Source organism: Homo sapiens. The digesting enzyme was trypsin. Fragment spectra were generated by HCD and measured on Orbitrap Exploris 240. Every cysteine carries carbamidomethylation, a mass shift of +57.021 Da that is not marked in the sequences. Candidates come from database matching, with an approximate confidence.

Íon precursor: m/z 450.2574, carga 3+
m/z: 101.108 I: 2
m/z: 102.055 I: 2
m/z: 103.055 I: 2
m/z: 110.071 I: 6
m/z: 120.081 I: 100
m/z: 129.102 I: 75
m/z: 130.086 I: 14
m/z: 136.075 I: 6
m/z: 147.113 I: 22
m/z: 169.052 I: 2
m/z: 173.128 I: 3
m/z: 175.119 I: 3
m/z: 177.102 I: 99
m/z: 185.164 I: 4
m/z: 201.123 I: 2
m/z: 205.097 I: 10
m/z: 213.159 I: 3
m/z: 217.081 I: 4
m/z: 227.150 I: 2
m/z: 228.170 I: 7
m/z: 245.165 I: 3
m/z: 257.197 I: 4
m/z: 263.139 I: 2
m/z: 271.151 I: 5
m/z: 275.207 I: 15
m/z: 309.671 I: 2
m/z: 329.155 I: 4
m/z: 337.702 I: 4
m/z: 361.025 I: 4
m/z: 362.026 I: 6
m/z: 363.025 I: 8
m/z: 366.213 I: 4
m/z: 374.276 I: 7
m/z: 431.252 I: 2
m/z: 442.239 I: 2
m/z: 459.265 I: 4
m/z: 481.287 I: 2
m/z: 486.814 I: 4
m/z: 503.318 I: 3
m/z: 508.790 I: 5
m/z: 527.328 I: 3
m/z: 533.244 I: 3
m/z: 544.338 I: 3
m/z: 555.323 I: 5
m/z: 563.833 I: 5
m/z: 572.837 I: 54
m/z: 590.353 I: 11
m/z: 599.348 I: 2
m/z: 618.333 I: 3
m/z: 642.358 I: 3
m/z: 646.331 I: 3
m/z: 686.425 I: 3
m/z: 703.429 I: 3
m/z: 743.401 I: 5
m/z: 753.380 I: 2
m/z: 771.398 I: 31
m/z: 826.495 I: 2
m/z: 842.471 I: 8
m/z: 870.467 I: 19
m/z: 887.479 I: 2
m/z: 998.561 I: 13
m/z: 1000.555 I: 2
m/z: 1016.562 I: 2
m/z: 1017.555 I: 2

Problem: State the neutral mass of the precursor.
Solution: 1347.750 Da [(m/z − 1.00728) × 3].

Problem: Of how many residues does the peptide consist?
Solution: 12 residues in total.

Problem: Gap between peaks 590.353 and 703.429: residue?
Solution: gap=113.076; residue=leucine or isoleucine (L/I); residue mass=113.084

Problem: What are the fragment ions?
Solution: 147.11 is y1 +K, 275.21 is y2 +K, 374.28 is y3 +V, 503.32 is y4 +E, 590.35 is y5 +S, 703.43 is y6 +L, 486.81 is y8 2+ +RL, 572.84 is y10 2+ +GD, 431.25 is y11 3+ +F, 205.10 is b2 +GF, 533.24 is b5 +GDR, 646.33 is b6 +L, 129.10 is y1-H2O, 130.09 is y1-NH3, 257.20 is y2-H2O, 563.83 is y10-H2O 2+, 177.10 is a2, 618.33 is a6, 173.13 is internal LS-CO, 201.12 is internal LS, 217.08 is internal SE, 228.17 is internal VK, 329.16 is internal GDR, 442.24 is internal GDRL, 101.11 is immonium K, 102.06 is immonium E, 120.08 is immonium F

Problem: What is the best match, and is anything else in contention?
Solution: GFGDRLLSEVKK (almost certain, 99%)